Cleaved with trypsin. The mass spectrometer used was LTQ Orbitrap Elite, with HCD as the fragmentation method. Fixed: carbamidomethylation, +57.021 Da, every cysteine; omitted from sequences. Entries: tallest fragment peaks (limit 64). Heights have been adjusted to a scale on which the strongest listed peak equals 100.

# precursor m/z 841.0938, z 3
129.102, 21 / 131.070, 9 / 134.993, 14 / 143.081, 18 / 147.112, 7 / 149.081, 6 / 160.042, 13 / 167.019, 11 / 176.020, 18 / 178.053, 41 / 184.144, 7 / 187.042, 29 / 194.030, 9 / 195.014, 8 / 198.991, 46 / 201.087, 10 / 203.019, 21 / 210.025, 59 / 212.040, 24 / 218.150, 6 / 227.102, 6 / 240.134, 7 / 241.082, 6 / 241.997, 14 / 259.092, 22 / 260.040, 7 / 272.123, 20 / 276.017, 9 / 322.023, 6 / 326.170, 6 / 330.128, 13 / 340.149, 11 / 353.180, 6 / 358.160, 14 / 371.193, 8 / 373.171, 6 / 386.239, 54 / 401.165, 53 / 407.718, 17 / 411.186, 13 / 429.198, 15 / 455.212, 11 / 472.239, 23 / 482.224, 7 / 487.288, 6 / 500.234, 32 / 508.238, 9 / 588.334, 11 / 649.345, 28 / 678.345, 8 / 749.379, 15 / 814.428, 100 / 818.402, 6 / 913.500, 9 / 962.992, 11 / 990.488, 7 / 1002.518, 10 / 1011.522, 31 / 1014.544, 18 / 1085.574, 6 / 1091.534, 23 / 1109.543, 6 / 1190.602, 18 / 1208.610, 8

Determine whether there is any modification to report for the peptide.
The answer is no.

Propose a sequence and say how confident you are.
1) AAEEVPPPSEGLASTATVPETTPAAK: 0.99

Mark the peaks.
129.102 [y1-H2O], 143.081 [b2], 147.112 [y1], 218.150 [y2], 240.134 [internal-PAA], 272.123 [b3], 326.170 [internal-EVP], 330.128 [internal-AEE], 340.149 [internal-EEV-H2O], 358.160 [internal-EEV], 371.193 [internal-EGLA], 373.171 [a4], 386.239 [y4], 401.165 [b4], 407.718 [y8 2+], 411.186 [internal-PPSE], 429.198 [internal-AEEV], 455.212 [internal-EEVP], 472.239 [a5], 482.224 [b5-H2O], 487.288 [y5], 500.234 [b5], 508.238 [internal-PPPSE], 588.334 [y6], 814.428 [y8], 913.500 [y9], 962.992 [y20 2+], 1002.518 [y21-H2O 2+], 1011.522 [y21 2+], 1014.544 [y10], 1085.574 [y11]

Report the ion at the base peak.
m/z 814.428 corresponds to y8, i.e. the last 8 residues (PETTPAAK), charge 1+.

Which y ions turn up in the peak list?
y1, y2, y4, y5, y6, y8, y9, y10, y11, y20 and y21.